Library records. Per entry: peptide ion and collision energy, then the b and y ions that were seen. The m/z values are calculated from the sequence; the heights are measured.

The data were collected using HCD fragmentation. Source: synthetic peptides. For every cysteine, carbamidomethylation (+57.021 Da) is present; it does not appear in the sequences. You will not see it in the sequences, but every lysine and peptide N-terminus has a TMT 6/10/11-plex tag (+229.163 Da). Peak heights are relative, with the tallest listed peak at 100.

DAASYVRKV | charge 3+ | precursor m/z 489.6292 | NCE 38
118.086 / 3 y1; 316.226 / 4 y3(2+); 345.197 / 45 b1; 365.760 / 7 y4(2+); 416.234 / 35 b2; 447.292 / 5 y5(2+); 475.344 / 74 y2; 487.271 / 58 b3; 496.772 / 17 b7(2+); 526.327 / 7 y7(2+);
561.845 / 64 y8(2+); 574.303 / 100 b4; 631.445 / 3 y3; 737.367 / 39 b5; 836.435 / 8 b6; 992.536 / 2 b7

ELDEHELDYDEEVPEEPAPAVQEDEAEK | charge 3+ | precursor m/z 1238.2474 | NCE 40
359.213 / 21 b1; 376.276 / 50 y1; 427.216 / 58 b5(2+); 472.297 / 12 b2; 491.738 / 72 b6(2+); 505.318 / 24 y2; 548.280 / 15 b7(2+); 576.355 / 31 y3; 587.324 / 100 b3; 605.793 / 68 b8(2+);
672.846 / 4 y10(2+); 705.398 / 33 y4; 716.366 / 93 b4; 744.838 / 35 b10(2+); 809.359 / 10 b11(2+); 820.425 / 22 y5; 853.425 / 40 b5; 873.881 / 6 b12(2+); 949.468 / 24 y6; 982.468 / 37 b6;
1077.526 / 22 y7; 1095.552 / 10 b7; 1176.595 / 13 y8; 1210.579 / 23 b8; 1247.632 / 5 y9; 1344.684 / 27 y10; 1373.642 / 3 b9; 1415.722 / 3 y11; 1488.669 / 9 b10; 1512.774 / 9 y12;
1617.712 / 3 b11; 1746.754 / 4 b12; 1867.912 / 2 y15

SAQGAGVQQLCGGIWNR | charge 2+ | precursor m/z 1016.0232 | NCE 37
175.119 / 59 y1; 289.162 / 13 y2; 317.202 / 97 b1; 388.239 / 70 b2; 475.241 / 20 y3; 516.298 / 61 b3; 573.319 / 55 b4; 588.325 / 6 y4; 644.357 / 48 b5; 645.347 / 19 y5;
701.378 / 100 b6; 702.368 / 39 y6; 800.446 / 53 b7; 862.399 / 21 y7; 928.505 / 37 b8; 975.483 / 17 y8; 1056.564 / 25 b9; 1103.542 / 14 y9; 1169.648 / 8 b10; 1231.600 / 14 y10;
1329.678 / 2 b11; 1330.668 / 8 y11; 1386.700 / 3 b12; 1387.690 / 16 y12; 1443.721 / 5 b13; 1458.727 / 7 y13; 1515.749 / 23 y14; 1643.807 / 10 y15; 1714.844 / 7 y16; 1856.927 / 9 b16

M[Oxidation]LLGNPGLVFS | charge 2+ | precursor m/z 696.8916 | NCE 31
253.118 / 20 y2; 352.187 / 3 y3; 377.206 / 1 b1; 465.271 / 16 y4; 490.290 / 3 b2; 603.374 / 11 b3; 619.345 / 6 y6; 660.395 / 8 b4; 774.438 / 100 b5; 928.512 / 87 b7;
1041.596 / 46 b8; 1140.665 / 15 b9

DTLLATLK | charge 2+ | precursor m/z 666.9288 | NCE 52
345.197 / 100 b1; 376.276 / 29 y1; 446.245 / 87 b2; 489.360 / 9 y2; 559.329 / 44 b3; 590.407 / 5 y3; 661.445 / 4 y4; 672.413 / 19 b4; 743.450 / 6 b5; 774.529 / 1 y5

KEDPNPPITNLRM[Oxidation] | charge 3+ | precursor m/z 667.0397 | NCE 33
166.053 / 3 y1; 358.739 / 3 b2(2+); 416.252 / 100 b3(2+); 430.737 / 1 y7(2+); 464.779 / 2 b4(2+); 479.263 / 8 y8(2+); 521.800 / 21 b5(2+); 570.327 / 5 b6(2+); 650.329 / 1 y5; 675.395 / 3 b8(2+);
763.413 / 1 y6; 782.940 / 1 b10(2+); 831.498 / 4 b3; 839.482 / 1 b11(2+); 860.466 / 3 y7; 957.519 / 3 y8; 1042.593 / 4 b5; 1168.614 / 6 y10

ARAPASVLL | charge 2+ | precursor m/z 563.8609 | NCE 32
132.102 / 5 y1; 245.186 / 25 y2; 348.721 / 3 b5(2+); 392.237 / 13 b6(2+); 441.772 / 65 b7(2+); 498.314 / 100 b8(2+); 528.346 / 2 b3; 783.467 / 3 b6; 882.536 / 11 b7; 995.620 / 2 b8

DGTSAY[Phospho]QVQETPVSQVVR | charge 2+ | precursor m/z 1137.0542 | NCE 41
175.119 / 85 y1; 274.187 / 16 y2; 345.197 / 100 b1; 373.256 / 19 y3; 402.219 / 36 b2; 501.314 / 16 y4; 503.266 / 41 b3; 588.346 / 22 y5; 590.298 / 57 b4; 661.335 / 62 b5;
687.415 / 3 y6; 784.468 / 61 y7; 885.515 / 35 y8; 904.365 / 25 b6; 1032.424 / 29 b7; 1131.492 / 18 b8; 1142.616 / 20 y10; 1241.685 / 15 y11; 1259.551 / 6 b9; 1369.743 / 10 y12;
1388.593 / 6 b10

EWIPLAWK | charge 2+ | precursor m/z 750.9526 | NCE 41
359.213 / 95 b1; 376.276 / 37 y1; 545.292 / 100 b2; 562.355 / 36 y2; 633.392 / 33 y3; 658.376 / 41 b3; 746.476 / 10 y4; 755.429 / 3 b4; 843.529 / 69 y5; 868.513 / 7 b5;
939.550 / 7 b6; 956.613 / 4 y6; 1142.692 / 3 y7

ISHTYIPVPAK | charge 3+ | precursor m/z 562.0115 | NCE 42
272.686 / 16 y3(2+); 284.176 / 36 b3(2+); 334.700 / 42 b4(2+); 343.254 / 11 b1; 376.276 / 39 y1; 416.232 / 6 b5(2+); 430.286 / 23 b2; 447.313 / 25 y2; 472.774 / 2 b6(2+); 544.366 / 100 y3;
567.345 / 20 b3; 643.434 / 6 y4; 668.393 / 17 b4; 740.487 / 12 y5; 831.456 / 7 b5; 944.540 / 1 b6

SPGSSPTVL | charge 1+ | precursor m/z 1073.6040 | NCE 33
231.170 / 4 y2; 317.202 / 87 b1; 332.218 / 1 y3; 414.255 / 2 b2; 429.271 / 32 y4; 471.276 / 18 b3; 516.303 / 4 y5; 558.308 / 52 b4; 645.341 / 100 b5; 742.393 / 2 b6;
757.409 / 76 y8; 843.441 / 34 b7; 942.509 / 37 b8

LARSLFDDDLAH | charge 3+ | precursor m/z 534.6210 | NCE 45
156.077 / 100 y1; 227.114 / 13 y2; 285.700 / 8 b3(2+); 329.216 / 4 b4(2+); 343.254 / 8 b1; 385.758 / 3 b5(2+); 414.291 / 5 b2; 459.292 / 3 b6(2+); 516.806 / 24 b7(2+); 574.319 / 26 b8(2+);
631.833 / 56 b9(2+); 688.375 / 2 b10(2+); 1032.604 / 3 b7; 1147.631 / 2 b8; 1262.658 / 4 b9

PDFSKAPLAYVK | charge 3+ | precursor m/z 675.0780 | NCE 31
376.276 / 33 y1; 442.250 / 67 b2; 517.308 / 33 b5(2+); 552.826 / 100 b6(2+); 657.895 / 33 b8(2+); 693.413 / 33 b9(2+); 709.445 / 33 y4; 791.492 / 100 y10(2+); 919.581 / 67 y6

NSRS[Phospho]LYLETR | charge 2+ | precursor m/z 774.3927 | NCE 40
175.119 / 61 y1; 276.167 / 100 y2; 344.213 / 15 b1; 405.209 / 7 y3; 431.245 / 10 b2; 587.346 / 13 b3; 681.357 / 8 y5; 794.441 / 16 y6